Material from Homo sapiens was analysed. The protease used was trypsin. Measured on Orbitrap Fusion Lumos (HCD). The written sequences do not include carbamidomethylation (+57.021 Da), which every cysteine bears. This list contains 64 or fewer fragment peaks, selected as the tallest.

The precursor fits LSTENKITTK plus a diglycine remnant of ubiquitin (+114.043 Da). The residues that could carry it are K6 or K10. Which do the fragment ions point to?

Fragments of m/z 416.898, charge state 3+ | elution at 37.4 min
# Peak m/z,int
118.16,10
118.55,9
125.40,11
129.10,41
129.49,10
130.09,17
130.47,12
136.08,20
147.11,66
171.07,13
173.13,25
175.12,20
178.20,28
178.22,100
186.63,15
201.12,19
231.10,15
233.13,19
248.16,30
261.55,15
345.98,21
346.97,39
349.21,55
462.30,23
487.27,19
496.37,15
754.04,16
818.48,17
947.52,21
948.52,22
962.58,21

The residue carrying it is K6: LSTENK(gg)ITTK. Ion evidence (y(1) at 147.11, y(2) at 248.16 and y(3) at 349.21) fits K6, not K10.

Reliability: 0.99
Ions assigned: 129.10: y(1)-H2O, 130.09: y(1)-NH3, 147.11: y(1), 173.13: a(2), 201.12: b(2), 248.16: y(2), 349.21: y(3), 462.30: y(4), 818.48: y(6), 947.52: y(7)